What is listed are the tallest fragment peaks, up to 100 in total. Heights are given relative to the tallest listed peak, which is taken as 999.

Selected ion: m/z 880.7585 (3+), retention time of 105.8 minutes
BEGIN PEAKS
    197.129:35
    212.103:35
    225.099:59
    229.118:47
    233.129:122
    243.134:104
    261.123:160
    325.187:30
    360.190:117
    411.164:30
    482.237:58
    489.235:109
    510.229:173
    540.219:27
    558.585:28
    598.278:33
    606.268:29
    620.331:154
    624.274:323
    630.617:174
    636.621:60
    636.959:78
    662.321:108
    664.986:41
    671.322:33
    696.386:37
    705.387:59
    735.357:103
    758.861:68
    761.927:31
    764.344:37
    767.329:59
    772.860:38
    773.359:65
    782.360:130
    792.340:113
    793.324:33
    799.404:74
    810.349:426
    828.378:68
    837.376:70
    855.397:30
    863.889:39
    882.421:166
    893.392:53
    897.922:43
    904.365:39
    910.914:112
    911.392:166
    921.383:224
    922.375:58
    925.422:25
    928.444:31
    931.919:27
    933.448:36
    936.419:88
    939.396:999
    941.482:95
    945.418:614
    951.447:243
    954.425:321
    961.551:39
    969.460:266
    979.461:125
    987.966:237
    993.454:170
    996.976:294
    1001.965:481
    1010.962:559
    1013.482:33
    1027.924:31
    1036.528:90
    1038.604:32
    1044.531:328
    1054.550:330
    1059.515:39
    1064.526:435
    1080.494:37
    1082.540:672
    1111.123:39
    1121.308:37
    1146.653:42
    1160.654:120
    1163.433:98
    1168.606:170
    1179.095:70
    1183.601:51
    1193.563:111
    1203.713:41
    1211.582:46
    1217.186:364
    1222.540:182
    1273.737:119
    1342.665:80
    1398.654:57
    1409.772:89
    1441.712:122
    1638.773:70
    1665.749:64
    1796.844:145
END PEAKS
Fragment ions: 939.396 [b(8)], 945.418 [b(16)-H2O 2+], 1010.962 [b(17) 2+], 1001.965 [b(17)-H2O 2+], 810.349 [b(7)], 624.274 [b(6)], 954.425 [b(16) 2+], 921.383 [b(8)-H2O], 1222.540 [b(10)], 510.229 [b(5)], 620.331 [y(5)], 782.360 [a(7)], 360.190 [int. PYV], 792.340 [b(7)-H2O], 910.914 [b(15) 2+], 489.235 [int. PYVE], 243.134 [y(2)-H2O], 735.357 [int. PWKGHE], 837.376 [b(14) 2+], 828.378 [b(14)-H2O 2+], 773.359 [b(13) 2+ 13C], 225.099 [b(2)], 482.237 [a(5)], 922.375 [b(8)-NH3], 772.860 [b(13) 2+], 764.344 [b(13)-NH3 2+], 793.324 [b(7)-NH3], 411.164 [b(4)], 606.268 [b(6)-H2O]
Proposed peptides:
1) HSEGVNWEPWKGHEFSIPYVEL - 99%
Modified residues: none
Formula: C124H170N30O35
Theoretical neutral mass: 2639.2445 Da
Error: +3.5 ppm
Bond coverage: 12 of 21
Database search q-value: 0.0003
Protein match: Tenascin-N (Tnn, Q80Z71)
Position in protein: 1513-1534
Protein's organism: Mus musculus
Specificity: one end was not made by the enzyme
Order not shown by the fragments: H1-S2, E3-G4, P9-W10, K11-H13, P18-L22

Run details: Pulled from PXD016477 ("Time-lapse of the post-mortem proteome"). Sample from Mus musculus. Conditions of this sample: strain: CBB6F1; material: mandible (dentary); genotype: wild type; treatment: post-mortem at 21 °C; time: 24 h post-mortem. Digestion enzyme: trypsin. The instrument used was Q Exactive.